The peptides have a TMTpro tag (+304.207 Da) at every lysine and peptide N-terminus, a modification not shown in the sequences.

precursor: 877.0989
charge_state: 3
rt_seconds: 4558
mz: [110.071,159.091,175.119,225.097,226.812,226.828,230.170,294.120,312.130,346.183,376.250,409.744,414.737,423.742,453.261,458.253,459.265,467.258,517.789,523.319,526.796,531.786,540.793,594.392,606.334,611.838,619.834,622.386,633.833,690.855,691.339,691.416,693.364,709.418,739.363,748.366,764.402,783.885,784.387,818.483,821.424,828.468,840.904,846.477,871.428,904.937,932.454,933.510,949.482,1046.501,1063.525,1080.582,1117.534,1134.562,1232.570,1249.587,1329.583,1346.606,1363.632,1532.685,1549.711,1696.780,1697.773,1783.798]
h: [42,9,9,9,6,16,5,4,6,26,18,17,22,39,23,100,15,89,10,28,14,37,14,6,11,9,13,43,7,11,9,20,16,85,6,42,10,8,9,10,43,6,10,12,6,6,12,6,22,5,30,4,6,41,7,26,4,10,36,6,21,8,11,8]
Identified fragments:
y1 +R	175.119
y3 +GN	346.183
y4 +I	459.265
y5 +F	606.334
y6 +S	693.364
y7 +A	764.402
y8 +G	821.424
y9 +Q	949.482
y10 +N	1063.525
y11 +A	1134.562
y12 +D	1249.587
y13 +N	1363.632
y14 +W	1549.711
y15 +F	1696.780
y16 +S	1783.798
b1 +A	376.250
b2 +F	523.319
b3 +V	622.386
b4 +S	709.418
b5 +H	846.477
b5²⁺	423.742
b6 +S	933.510
b6²⁺	467.258
b7 +F	1080.582
b7²⁺	540.793
b8²⁺ +W	633.833
b9²⁺ +N	690.855
b10²⁺ +D	748.366
b11²⁺ +A	783.885
b12²⁺ +N	840.904
b13²⁺ +Q	904.937
y9-NH3	932.454
y10-NH3	1046.501
y11-NH3	1117.534
y12-NH3	1232.570
y13-NH3	1346.606
y14-NH3	1532.685
b5-H2O	828.468
b5-H2O²⁺	414.737
b6-H2O²⁺	458.253
b7-H2O²⁺	531.786
b10-H2O²⁺	739.363
a3	594.392
a5	818.483
parent-NH3³⁺	871.428
internal-SH	225.097
internal-SHS-H2O	294.120
internal-SHS	312.130
Imm-H	110.071
Imm-W	159.091
b11²⁺ M+1	784.387
y15 M+1	1697.773
Sequence: AFVSHSFWNDANQGASFIGNR 99%
Molecular formula: C112[13C]7H170N32[15N]2O34
Monoisotopic mass: 2628.2794 Da
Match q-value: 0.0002
From protein: Maltoporin (lamB, Q6MNL8)
Residues: 406-426
Organism: Bdellovibrio bacteriovorus
Precursor neutral mass: 2628.275 Da
Order not shown by the fragments: G19-N20

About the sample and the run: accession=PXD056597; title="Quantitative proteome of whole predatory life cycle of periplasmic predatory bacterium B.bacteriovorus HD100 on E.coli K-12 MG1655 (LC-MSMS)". The origin of the sample is Bdellovibrio bacteriovorus HD100. Experimental condition: strain: HD100 and K-12 MG1655; material: cell pellet; genotype: wild type; medium: Ca/HEPES buffer. Digested with trypsin. Measurements were performed with Orbitrap Fusion Lumos as the instrument.